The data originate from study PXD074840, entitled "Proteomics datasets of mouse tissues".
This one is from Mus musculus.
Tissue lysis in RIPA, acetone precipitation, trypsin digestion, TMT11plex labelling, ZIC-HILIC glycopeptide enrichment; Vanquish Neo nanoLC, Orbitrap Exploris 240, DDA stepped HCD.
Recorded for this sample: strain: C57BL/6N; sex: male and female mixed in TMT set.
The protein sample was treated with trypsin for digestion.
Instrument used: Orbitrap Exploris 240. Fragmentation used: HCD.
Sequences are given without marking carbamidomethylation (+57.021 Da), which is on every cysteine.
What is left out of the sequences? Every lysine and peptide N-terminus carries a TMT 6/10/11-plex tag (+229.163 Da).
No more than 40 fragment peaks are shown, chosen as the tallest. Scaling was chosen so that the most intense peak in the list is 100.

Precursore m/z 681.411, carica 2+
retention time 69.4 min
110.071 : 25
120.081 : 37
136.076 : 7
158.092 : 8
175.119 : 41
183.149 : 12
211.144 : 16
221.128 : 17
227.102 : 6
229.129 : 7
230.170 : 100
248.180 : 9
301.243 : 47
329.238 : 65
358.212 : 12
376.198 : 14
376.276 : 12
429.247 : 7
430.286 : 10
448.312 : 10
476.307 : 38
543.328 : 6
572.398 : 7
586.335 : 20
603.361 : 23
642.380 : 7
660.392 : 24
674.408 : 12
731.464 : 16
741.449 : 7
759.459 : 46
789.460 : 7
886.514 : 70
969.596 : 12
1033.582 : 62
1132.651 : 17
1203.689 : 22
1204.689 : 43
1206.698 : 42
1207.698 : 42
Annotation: 175.119 y1 +R, 603.361 y5, 789.460 y7 +SV, 886.514 y8 +P, 1033.582 y9 +F, 329.238 b1 +V, 476.307 b2 +F, 660.392 b4 +PS, 759.459 b5 +V, 969.596 b7 +PL, 158.092 y1-NH3, 229.129 y2-NH3, 376.198 y3-NH3, 586.335 y5-NH3, 642.380 b4-H2O, 741.449 b5-H2O, 301.243 a1, 448.312 a2, 731.464 a5, 183.149 PL-CO internal, 211.144 PL internal, 358.212 PLF internal, 429.247 PLFA internal, 120.081 imm. F, 230.170 cleaved tag
Suggested sequence: VFPSVPLFAR (confidence 0.99)
Mods: only the fixed ones
Chemical formula: C64[13C]4H105N14[15N]O14
Theoretical neutral mass: 1360.8070 Da
Intensity explained: 72%
Observed mass: 1360.807 Da